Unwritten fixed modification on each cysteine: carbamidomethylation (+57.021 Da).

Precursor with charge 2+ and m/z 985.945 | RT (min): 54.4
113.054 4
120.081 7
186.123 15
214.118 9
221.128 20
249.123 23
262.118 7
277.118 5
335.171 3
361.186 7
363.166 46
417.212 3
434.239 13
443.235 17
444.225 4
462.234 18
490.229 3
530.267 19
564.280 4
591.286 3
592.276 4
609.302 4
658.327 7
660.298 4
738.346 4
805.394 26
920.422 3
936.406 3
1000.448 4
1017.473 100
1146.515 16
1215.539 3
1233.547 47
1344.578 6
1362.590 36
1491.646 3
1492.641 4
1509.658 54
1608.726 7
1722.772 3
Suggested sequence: TFNVFESEPDFQSPNGR
Reliability: almost certain, 99%
Formula: C87H123N23O30 | Monoisotopic mass: 1969.8806 Da | Intensity explained: 97% | Bond coverage: 12 of 16 | Measured neutral mass: 1969.875 Da | Residues whose order the peaks leave open: T1-F2, P14-R17
Assignments:
113.054 4 ?
120.081 7 immonium F
186.123 15 int. NV-CO
214.118 9 int. NV
221.128 20 a(2)
249.123 23 b(2)
262.118 7 int. FN
277.118 5 int. FE
335.171 3 a(3)
361.186 7 int. FNV
363.166 46 b(3)
417.212 3 ?
434.239 13 a(4)
443.235 17 y(4)
444.225 4 b(4)-H2O
462.234 18 b(4)
490.229 3 int. NVFE
530.267 19 y(5)
564.280 4 ?
591.286 3 b(5)-H2O
592.276 4 b(5)-NH3
609.302 4 b(5)
658.327 7 y(6)
660.298 4 ?
738.346 4 b(6)
805.394 26 y(7)
920.422 3 y(8)
936.406 3 b(8)-H2O
1000.448 4 y(9)-NH3
1017.473 100 y(9)
1146.515 16 y(10)
1215.539 3 y(11)-H2O
1233.547 47 y(11)
1344.578 6 y(12)-H2O
1362.590 36 y(12)
1491.646 3 y(13)-H2O
1492.641 4 y(13)-NH3
1509.658 54 y(13)
1608.726 7 y(14)
1722.772 3 y(15)

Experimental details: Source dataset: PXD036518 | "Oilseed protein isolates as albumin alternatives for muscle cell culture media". Alkaline extraction (pH 12.5), acid precipitation (pH 4.5), resolubilization at pH 7.2, 3 kDa ultrafiltration; DTT/IAA, S-trap trypsin digestion; nanoLC C18 100-min gradient, Orbitrap Exploris 480 DDA. The sample: organism: Brassica napus; material: rapeseed protein isolate; extract: alkaline extraction, acid precipitation, soluble at pH 7.2, ultrafiltration 3 kDa. Proteins were subjected to digestion with trypsin. Instrument: Orbitrap Exploris 480; fragmentation: HCD.